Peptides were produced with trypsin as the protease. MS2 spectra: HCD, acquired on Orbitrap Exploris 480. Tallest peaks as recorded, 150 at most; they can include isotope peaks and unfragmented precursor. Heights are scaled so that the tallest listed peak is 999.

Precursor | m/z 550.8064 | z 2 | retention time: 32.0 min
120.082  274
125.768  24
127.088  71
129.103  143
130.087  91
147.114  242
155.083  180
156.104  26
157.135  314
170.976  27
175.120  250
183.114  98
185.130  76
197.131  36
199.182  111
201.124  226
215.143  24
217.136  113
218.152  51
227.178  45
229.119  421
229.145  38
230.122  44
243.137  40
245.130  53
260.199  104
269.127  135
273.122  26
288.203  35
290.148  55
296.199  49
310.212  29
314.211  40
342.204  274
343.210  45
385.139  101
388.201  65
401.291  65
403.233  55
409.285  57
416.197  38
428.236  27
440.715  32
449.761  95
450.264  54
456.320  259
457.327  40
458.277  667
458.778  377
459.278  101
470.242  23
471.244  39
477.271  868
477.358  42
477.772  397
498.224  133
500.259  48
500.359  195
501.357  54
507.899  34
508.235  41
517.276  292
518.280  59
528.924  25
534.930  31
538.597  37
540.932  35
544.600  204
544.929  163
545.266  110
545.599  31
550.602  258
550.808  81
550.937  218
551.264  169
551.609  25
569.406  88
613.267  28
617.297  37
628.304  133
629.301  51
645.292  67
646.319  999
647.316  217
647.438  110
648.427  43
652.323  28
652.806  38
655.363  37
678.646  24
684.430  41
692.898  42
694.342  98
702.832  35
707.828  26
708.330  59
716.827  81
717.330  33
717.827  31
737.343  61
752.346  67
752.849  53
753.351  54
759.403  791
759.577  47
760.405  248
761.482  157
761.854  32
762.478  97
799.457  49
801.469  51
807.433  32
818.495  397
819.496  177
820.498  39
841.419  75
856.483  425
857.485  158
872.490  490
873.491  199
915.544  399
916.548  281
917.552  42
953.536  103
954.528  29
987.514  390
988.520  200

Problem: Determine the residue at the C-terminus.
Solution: R, that is, arginine.

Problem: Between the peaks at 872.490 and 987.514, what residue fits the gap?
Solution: The spacing of 115.024 matches aspartate (D), whose residue mass is 115.027.

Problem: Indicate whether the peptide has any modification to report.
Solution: No, nothing to report.

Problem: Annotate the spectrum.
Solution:
- 175.120: y(1)
- 290.148: y(2)
- 403.233: y(3)
- 517.276: y(4)
- 646.319: y(5)
- 759.403: y(6)
- 872.490: y(7)
- 987.514: y(8)
- 229.119: b(2)
- 342.204: b(3)
- 273.122: y(2)-NH3
- 628.304: y(5)-H2O
- 428.236: y(7)-NH3 2+
- 201.124: a(2)
- 314.211: a(3)
- 550.808: precursor 2+
- 471.244: int DLLE
- 230.122: b(2) isotope
- 343.210: b(3) isotope
- 518.280: y(4) isotope
- 760.405: y(6) isotope
- 873.491: y(7) isotope
- 988.520: y(8) isotope

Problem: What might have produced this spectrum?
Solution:
* LDLLENLDR, probability 0.99
Another precursor seems to contribute: ALPGNFVILR/2 at m/z 550.34, with b(2) 185.130, y(2) 288.203, y(3) 401.291, y(4) 500.359, y(7) 818.495, y(8) 915.544